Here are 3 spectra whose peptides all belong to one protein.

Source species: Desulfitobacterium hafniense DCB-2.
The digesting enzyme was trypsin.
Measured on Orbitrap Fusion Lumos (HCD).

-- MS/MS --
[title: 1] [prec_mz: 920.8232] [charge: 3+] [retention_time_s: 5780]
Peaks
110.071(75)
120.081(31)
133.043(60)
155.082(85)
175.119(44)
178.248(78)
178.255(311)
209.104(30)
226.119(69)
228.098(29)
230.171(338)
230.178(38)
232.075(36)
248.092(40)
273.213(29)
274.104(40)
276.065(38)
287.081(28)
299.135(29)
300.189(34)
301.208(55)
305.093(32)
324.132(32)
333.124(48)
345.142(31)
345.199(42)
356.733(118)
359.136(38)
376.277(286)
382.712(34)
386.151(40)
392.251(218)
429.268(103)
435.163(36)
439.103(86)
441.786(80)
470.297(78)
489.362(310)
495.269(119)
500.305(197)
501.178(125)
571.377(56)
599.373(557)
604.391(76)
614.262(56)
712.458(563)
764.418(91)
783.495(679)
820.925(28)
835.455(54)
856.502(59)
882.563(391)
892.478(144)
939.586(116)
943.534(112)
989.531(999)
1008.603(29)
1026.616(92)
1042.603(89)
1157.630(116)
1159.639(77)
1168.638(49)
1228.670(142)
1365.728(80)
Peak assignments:
| m/z | ion |
|---|---|
| 376.277 | y(1) |
| 489.362 | y(2) |
| 604.391 | y(3) |
| 764.418 | y(4) |
| 382.712 | y(4)(2+) |
| 835.455 | y(5) |
| 892.478 | y(6) |
| 989.531 | y(7) |
| 495.269 | y(7)(2+) |
| 1159.639 | y(9) |
| 301.208 | b(1) |
| 429.268 | b(2) |
| 500.305 | b(3) |
| 599.373 | b(4) |
| 712.458 | b(5) |
| 783.495 | b(6) |
| 882.563 | b(7) |
| 939.586 | b(8) |
| 1026.616 | b(9) |
| 1008.603 | b(9)-H2O |
| 1168.638 | b(10)-H2O |
| 273.213 | a(1) |
| 571.377 | a(4) |
| 155.082 | internal-PG |
| 226.119 | internal-PGA |
| 232.075 | internal-C[+57.0215]A |
| 274.104 | internal-TDG |
| 276.065 | internal-C[+57.0215]D |
| 287.081 | internal-GSC[+57.0215]-H2O |
| 305.093 | internal-GSC[+57.0215] |
| 333.124 | internal-C[+57.0215]AT |
| 345.142 | internal-ATDG |
| 386.151 | internal-PGAC[+57.0215] |
| 501.178 | internal-PGAC[+57.0215]D |
| 614.262 | internal-PGAC[+57.0215]DI |
| 133.043 | immonium C(cam) |
| 230.171 | whole tag |
Likeliest peptide: [+229.1629]-AQAVIAVGSC[+57.0215]ATDGAGIPGAC[+57.0215]DIK[+229.1629]
Confidence: 99%

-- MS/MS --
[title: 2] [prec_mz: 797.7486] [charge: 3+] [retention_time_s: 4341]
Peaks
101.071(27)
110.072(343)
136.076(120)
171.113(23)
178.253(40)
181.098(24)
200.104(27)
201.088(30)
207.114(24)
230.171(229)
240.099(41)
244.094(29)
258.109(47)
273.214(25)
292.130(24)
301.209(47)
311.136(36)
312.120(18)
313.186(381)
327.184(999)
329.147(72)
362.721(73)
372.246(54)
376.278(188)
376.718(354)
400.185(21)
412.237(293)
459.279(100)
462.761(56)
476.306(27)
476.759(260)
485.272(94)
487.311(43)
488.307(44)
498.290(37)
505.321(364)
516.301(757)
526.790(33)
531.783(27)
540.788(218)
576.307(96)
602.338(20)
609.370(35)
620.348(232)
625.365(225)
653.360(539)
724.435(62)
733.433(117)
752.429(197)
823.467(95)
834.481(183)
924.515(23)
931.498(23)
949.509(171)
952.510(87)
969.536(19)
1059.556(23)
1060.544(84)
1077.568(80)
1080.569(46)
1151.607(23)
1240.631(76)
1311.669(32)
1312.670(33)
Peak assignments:
| m/z | ion |
|---|---|
| 376.278 | y(1) |
| 505.321 | y(2) |
| 620.348 | y(3) |
| 733.433 | y(4) |
| 834.481 | y(5) |
| 949.509 | y(6) |
| 1077.568 | y(7) |
| 1240.631 | y(8) |
| 1311.669 | y(9) |
| 301.209 | b(1) |
| 372.246 | b(2) |
| 459.279 | b(3) |
| 516.301 | b(4) |
| 653.360 | b(5) |
| 327.184 | b(5)(2+) |
| 752.429 | b(6) |
| 376.718 | b(6)(2+) |
| 823.467 | b(7) |
| 412.237 | b(7)(2+) |
| 952.510 | b(8) |
| 476.759 | b(8)(2+) |
| 1080.569 | b(9) |
| 540.788 | b(9)(2+) |
| 1151.607 | b(10) |
| 576.307 | b(10)(2+) |
| 487.311 | y(2)-H2O |
| 602.338 | y(3)-H2O |
| 931.498 | y(6)-H2O |
| 1059.556 | y(7)-H2O |
| 1060.544 | y(7)-NH3 |
| 498.290 | b(4)-H2O |
| 531.783 | b(9)-H2O(2+) |
| 273.214 | a(1) |
| 488.307 | a(4) |
| 625.365 | a(5) |
| 724.435 | a(6) |
| 924.515 | a(8) |
| 171.113 | internal-VA |
| 200.104 | internal-QA |
| 201.088 | internal-AE |
| 240.099 | internal-EQ-H2O |
| 244.094 | internal-QD |
| 258.109 | internal-EQ |
| 292.130 | internal-YQ |
| 311.136 | internal-AEQ-H2O |
| 329.147 | internal-AEQ |
| 400.185 | internal-AEQA |
| 101.071 | immonium Q |
| 110.072 | immonium H |
| 136.076 | immonium Y |
| 230.171 | whole tag |
| 1312.670 | y(9) isotope |
Likeliest peptide: [+229.1629]-AASGHVAEQAYQDTLDEK[+229.1629]
Confidence: 99%

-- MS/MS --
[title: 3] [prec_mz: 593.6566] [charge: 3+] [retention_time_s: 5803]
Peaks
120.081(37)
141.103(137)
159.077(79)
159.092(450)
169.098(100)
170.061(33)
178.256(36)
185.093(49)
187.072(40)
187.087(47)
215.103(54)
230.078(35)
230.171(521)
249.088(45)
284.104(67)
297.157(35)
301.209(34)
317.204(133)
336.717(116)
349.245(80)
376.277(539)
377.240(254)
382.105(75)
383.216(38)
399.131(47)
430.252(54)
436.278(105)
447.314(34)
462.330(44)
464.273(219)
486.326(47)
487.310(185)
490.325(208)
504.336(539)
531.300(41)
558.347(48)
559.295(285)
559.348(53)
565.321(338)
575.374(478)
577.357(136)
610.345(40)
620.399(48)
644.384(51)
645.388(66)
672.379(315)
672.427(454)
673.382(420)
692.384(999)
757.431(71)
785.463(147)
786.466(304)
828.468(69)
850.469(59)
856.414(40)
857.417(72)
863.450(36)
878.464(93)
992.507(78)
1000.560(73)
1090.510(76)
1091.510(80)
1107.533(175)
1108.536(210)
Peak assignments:
| m/z | ion |
|---|---|
| 376.277 | y(1) |
| 504.336 | y(2) |
| 575.374 | y(3) |
| 672.427 | y(4) |
| 336.717 | y(4)(2+) |
| 377.240 | b(1) |
| 490.325 | b(2) |
| 577.357 | b(3) |
| 692.384 | b(4) |
| 878.464 | b(5) |
| 992.507 | b(6) |
| 1107.533 | b(7) |
| 486.326 | y(2)-H2O |
| 487.310 | y(2)-NH3 |
| 558.347 | y(3)-NH3 |
| 559.348 | b(3)-H2O |
| 1090.510 | b(7)-NH3 |
| 349.245 | a(1) |
| 462.330 | a(2) |
| 850.469 | a(5) |
| 141.103 | internal-PA-CO |
| 169.098 | internal-PA |
| 230.078 | internal-ND |
| 297.157 | internal-PAQ |
| 120.081 | immonium F |
| 159.092 | immonium W |
| 230.171 | whole tag |
| 1091.510 | b(7)-NH3 isotope |
| 1108.536 | b(7) isotope |
Likeliest peptide: [+229.1629]-FLSDWNDPAQK[+229.1629]
Confidence: 99%

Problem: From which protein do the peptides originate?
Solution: Hydrogenase (NiFe) small subunit HydA (Dhaf_2743, B8FWF7).

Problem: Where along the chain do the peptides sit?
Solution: AASGHVAEQAYQDTLDEK (92-109), AQAVIAVGSCATDGAGIPGACDIK (146-169), FLSDWNDPAQK (244-254).

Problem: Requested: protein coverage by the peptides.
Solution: Covered residues: 53/362 (15%).